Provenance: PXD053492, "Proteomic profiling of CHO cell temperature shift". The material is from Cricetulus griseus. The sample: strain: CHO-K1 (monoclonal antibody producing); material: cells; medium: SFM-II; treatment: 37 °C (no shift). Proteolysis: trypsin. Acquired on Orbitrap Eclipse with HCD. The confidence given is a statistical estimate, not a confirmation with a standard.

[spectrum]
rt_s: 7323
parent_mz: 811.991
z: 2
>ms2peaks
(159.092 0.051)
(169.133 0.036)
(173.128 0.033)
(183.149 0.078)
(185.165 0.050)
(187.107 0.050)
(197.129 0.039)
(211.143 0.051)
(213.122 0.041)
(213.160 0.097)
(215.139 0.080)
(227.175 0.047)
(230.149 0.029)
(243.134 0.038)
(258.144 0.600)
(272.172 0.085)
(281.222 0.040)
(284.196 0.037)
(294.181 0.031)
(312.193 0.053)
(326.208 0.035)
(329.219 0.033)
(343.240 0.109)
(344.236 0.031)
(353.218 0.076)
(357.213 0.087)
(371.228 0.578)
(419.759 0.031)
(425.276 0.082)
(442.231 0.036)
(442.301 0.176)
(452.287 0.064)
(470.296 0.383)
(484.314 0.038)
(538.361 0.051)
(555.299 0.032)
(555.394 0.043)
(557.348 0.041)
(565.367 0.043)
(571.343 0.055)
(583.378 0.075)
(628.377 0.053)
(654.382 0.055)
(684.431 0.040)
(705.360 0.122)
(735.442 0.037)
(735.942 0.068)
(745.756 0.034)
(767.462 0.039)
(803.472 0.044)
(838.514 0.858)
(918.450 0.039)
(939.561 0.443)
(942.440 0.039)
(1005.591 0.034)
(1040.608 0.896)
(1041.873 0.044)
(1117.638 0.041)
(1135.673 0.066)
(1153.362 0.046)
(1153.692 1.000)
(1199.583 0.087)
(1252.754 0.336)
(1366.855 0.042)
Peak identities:
* 183.15 = internal PL-CO
* 185.17 = internal LV-CO
* 197.13 = internal LT-H2O
* 211.14 = internal PL
* 213.16 = internal LV
* 215.14 = internal LT
* 227.18 = internal LL
* 230.15 = a3
* 258.14 = b3
* 272.17 = y2
* 284.20 = internal GLL
* 294.18 = internal TPL-H2O
* 312.19 = internal TPL
* 353.22 = b4-H2O
* 357.21 = internal ATLA
* 371.23 = b4
* 419.76 = y8²⁺
* 442.30 = a5
* 452.29 = b5-H2O
* 470.30 = b5
* 565.37 = b6-H2O
* 583.38 = b6
* 628.38 = y6
* 684.43 = b7
* 767.46 = b8-H2O
* 838.51 = y8
* 939.56 = y9
* 1040.61 = y10
* 1135.67 = y11-H2O
* 1153.69 = y11
* 1252.75 = y12
Sequence: SGLLVLTTPLATLAPR
Chance of being right: 99%
Formula: C74H131N19O21
Calculated mass: 1621.9767 Da
Intensity explained: 80%
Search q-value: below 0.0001
Neutral mass: 1621.967 Da
Order not fixed by the main ion series: S1-L3, P9-L10, A11-A14, P15-R16